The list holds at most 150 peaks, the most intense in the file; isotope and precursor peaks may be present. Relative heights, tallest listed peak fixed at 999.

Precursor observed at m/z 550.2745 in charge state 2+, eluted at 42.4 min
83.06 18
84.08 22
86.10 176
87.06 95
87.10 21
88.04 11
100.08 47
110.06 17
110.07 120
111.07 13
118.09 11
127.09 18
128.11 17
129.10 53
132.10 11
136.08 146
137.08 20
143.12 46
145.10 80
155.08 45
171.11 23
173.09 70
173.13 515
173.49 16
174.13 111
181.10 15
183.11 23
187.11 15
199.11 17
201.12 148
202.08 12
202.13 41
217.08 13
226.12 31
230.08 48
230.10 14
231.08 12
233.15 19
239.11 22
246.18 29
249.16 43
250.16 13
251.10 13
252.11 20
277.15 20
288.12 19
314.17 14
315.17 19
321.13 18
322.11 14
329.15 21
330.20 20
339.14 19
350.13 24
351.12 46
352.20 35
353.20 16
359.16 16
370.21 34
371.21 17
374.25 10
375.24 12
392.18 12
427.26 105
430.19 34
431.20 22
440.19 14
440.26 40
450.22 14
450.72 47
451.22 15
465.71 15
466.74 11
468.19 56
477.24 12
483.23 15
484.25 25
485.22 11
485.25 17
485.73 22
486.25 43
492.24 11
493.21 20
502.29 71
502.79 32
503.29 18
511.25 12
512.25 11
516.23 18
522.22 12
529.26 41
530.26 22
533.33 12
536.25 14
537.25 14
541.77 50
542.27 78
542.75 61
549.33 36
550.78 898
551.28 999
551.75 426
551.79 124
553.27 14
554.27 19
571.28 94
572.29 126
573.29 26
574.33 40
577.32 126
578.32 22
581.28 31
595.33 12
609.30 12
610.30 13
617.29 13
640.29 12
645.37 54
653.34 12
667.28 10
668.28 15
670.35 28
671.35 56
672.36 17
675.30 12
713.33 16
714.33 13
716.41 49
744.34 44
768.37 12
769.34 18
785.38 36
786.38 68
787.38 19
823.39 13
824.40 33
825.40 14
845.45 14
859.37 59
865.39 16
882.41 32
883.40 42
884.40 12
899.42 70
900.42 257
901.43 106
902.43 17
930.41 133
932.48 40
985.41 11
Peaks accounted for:
m/z 132.10: y1 +L
m/z 233.15: y2 +T
m/z 370.21: y3 +H
m/z 484.25: y4 +N
m/z 571.28: y5 +S
m/z 670.35: y6 +V
m/z 785.38: y7 +D
m/z 899.42: y8 +N
m/z 450.22: y8++
m/z 201.12: b2 +SL
m/z 315.17: b3 +N
m/z 430.19: b4 +D
m/z 529.26: b5 +V
m/z 352.20: y3-H2O
m/z 553.27: y5-H2O
m/z 183.11: b2-H2O
m/z 511.25: b5-H2O
m/z 173.13: a2
m/z 321.13: int SNH-H2O
m/z 329.15: int NDV
m/z 339.14: int SNH
m/z 440.19: int SNHT
m/z 86.10: imm. L/I
m/z 87.06: imm. N
m/z 88.04: imm. D
m/z 110.07: imm. H
m/z 87.10: imm. L/I isotope
m/z 111.07: imm. H isotope
m/z 174.13: a2 isotope
m/z 202.13: b2 isotope
m/z 353.20: y3-H2O isotope
m/z 371.21: y3 isotope
m/z 485.25: y4 isotope
m/z 530.26: b5 isotope
Rank 1: SLNDVSNHTL
Match probability: 99%
Elemental formula: C45H74N14O18 | Calculated mass: 1098.5306 Da | Intensity explained: 24% | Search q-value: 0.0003 | From protein: Ubiquitin carboxyl-terminal hydrolase 42 (USP42, Q9H9J4) | Position in protein: 43-52 | Organism: Homo sapiens | Observed mass: 1098.534 Da | Order not shown by the fragments: S1-L2

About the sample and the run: The origin of the sample is Homo sapiens. Which protease was used? None; the peptides were measured undigested. Tandem mass spectra were obtained on Orbitrap Fusion by means of HCD fragmentation.